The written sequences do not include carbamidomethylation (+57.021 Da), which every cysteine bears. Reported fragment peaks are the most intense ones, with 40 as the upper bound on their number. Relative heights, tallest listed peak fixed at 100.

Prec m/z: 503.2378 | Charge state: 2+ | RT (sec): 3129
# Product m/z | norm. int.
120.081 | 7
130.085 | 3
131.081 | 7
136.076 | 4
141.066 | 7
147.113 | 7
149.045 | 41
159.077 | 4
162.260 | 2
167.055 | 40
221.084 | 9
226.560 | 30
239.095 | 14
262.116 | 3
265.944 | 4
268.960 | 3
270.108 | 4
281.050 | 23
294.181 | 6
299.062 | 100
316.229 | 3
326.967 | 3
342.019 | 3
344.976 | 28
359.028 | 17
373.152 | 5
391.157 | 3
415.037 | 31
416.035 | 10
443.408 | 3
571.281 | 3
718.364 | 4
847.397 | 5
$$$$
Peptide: GTEFNYFK
Confidence in the match: 0.90
Could also be: none found
Error: +0.7 ppm; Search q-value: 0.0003; Source protein: ABC-type dipeptide transport system, periplasmic component (Ferpe_1837, H9UEE5); Protein positions: 277-284; Neutral mass: 1004.461 Da; Stretches of unproven order: G1-T2, N5-Y6
Fragment assignments: b2-H2O = 141.07, a2 = 131.08, immonium F = 120.08, y1 = 147.11, y2 = 294.18, y6 = 847.40, y5 = 718.36, immonium Y = 136.08, b3-H2O = 270.11, b2 = 159.08, y4 = 571.28, y1-NH3 = 130.09

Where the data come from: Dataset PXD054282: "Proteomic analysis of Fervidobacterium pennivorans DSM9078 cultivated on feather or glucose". Organism: Fervidobacterium pennivorans DSM 9078. Recorded for this sample: strain: DSM 9078; genome: CP003260. Protease for the digest: trypsin. Instrument used: Orbitrap Exploris 480.